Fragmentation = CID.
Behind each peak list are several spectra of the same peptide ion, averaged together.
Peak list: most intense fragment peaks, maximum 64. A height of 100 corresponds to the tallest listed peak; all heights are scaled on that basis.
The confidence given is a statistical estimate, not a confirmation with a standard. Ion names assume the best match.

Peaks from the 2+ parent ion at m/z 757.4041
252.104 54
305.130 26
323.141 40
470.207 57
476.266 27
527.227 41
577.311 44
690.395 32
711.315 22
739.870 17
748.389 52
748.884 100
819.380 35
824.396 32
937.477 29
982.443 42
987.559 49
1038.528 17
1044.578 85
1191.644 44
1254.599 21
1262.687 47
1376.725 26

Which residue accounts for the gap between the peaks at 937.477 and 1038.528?
Spacing 101.051 -> threonine (T), residue mass 101.048.

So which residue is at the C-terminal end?
Lysine (K).

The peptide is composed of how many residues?
14 amino acid residues.

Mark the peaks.
476.266 y4
577.311 y5 +T
690.395 y6 +L
987.559 y9 +PSL
1044.578 y10 +G
1191.644 y11 +F
1262.687 y12 +A
1376.725 y13 +N
252.104 b2 +HN
323.141 b3 +A
470.207 b4 +F
527.227 b5 +G
711.315 b7 +PS
824.396 b8 +L
937.477 b9 +L
1038.528 b10 +T
1254.599 b12 +SE
305.130 b3-H2O
748.389 parent-H2O^2
748.884 parent-NH3^2

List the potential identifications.
HNAFGPSLLTSEIK
Confidence: firm
Next best: none

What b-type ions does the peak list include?
b2, b3, b4, b5, b7, b8, b9, b10 and b12.

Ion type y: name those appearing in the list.
y4, y5, y6, y9, y10, y11, y12 and y13.

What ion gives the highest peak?
Peak m/z 748.884 -> parent-NH3^2: the whole peptide after loss of ammonia.

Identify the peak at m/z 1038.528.
That peak, m/z 1038.528, is b10: the first 10 residues (HNAFGPSLLT), charge 1+.